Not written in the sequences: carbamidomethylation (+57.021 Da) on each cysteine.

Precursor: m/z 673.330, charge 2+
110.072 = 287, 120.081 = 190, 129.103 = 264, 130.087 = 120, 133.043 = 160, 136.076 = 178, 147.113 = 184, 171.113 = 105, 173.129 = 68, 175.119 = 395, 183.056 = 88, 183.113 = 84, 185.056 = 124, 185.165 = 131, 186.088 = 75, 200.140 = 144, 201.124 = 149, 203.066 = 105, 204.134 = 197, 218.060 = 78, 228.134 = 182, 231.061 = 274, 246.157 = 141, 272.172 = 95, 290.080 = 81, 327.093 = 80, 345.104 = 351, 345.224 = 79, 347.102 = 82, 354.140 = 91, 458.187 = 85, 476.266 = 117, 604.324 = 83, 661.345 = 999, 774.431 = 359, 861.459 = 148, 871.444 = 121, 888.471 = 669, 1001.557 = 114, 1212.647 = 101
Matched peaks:
ion	m/z
y1 +R	175.119
y2 +A	246.157
y3 +V	345.224
y4 +M	476.266
y5 +Q	604.324
y6 +G	661.345
y7 +I	774.431
y8 +N	888.471
y9 +L	1001.557
b2 +DD	231.061
b3 +N	345.104
b4 +L	458.187
y8-17	871.444
b3-18	327.093
a2	203.066
internal IG	171.113
internal GQ	186.088
internal NL-28	200.140
internal NL	228.134
Match: DDNLNIGQMVAR (prob. 0.99)
Explained intensity: 61%
Bond coverage: 10 of 11
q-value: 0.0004
Order not shown by the fragments: none

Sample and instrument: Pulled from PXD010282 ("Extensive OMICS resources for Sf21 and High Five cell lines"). The study's record names Spodoptera frugiperda and Trichoplusia ni. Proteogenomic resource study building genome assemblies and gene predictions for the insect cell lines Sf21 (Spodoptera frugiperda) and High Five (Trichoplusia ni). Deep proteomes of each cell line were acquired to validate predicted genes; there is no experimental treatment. Experimental condition: strain: Sf21; material: cells; extract: tryptic peptides, high pH reversed-phase prefractionated; method: MaxQuant Andromeda peak list, HCD FTMS. Digestion protease: trypsin. Note that fragments of known charge are reported as if singly charged.